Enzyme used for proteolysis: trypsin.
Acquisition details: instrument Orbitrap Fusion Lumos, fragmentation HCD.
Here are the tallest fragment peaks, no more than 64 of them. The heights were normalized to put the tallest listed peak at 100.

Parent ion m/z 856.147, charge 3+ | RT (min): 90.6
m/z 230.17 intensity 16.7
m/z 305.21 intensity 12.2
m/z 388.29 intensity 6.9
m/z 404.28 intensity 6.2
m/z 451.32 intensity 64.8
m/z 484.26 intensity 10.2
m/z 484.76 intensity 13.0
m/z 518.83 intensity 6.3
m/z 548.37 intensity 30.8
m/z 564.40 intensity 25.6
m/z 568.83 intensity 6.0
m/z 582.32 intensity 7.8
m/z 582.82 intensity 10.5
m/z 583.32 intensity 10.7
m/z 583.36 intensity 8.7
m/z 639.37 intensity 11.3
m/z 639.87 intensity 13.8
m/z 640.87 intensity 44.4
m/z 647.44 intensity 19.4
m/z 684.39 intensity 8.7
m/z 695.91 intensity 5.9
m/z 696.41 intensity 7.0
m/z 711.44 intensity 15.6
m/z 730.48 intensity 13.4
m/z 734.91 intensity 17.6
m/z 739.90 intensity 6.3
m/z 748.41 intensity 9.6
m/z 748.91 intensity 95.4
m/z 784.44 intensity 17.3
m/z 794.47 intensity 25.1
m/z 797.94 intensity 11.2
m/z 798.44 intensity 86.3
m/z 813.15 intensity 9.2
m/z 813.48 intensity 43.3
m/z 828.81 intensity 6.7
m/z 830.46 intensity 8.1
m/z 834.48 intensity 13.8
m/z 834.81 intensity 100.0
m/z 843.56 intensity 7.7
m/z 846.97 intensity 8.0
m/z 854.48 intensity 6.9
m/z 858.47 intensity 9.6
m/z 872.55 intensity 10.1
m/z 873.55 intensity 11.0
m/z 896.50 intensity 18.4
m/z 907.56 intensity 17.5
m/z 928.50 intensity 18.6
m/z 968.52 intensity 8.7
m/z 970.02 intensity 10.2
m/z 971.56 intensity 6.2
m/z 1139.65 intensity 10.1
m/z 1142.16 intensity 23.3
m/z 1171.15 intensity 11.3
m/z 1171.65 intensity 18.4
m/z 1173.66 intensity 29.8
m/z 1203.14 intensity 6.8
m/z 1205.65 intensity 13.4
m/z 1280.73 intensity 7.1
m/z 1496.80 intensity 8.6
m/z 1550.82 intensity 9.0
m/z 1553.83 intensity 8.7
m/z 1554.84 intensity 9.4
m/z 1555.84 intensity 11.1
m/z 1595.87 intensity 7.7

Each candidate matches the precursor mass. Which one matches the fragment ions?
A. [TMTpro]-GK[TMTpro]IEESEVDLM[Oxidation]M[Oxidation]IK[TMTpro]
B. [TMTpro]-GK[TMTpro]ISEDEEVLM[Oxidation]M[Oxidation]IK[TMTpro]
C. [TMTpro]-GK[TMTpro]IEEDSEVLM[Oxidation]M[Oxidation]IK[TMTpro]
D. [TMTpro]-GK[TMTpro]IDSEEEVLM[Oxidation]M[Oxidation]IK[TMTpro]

Answer: C, [TMTpro]-GK[TMTpro]IEEDSEVLM[Oxidation]M[Oxidation]IK[TMTpro].

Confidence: 0.99
Ion assignments: 834.81 prec-CH4SO+++ | 748.91 b8++ | 798.44 b9++ | 451.32 y1+ | 640.87 b6++ | 564.40 y2+ | 794.47 y4-CH4SO+ | 647.44 y3-CH4SO+ | 928.50 b11++ | 907.56 y5-CH4SO+ | 711.44 y3+ | 305.21 tag ion | 858.47 y4+ | 583.36 b5++ | 684.39 b7++ | 1496.80 b8+ | 1595.87 b9+ | 1280.73 b6+ | 739.90 b8-H2O++ | 518.83 b4++ | 971.56 y5+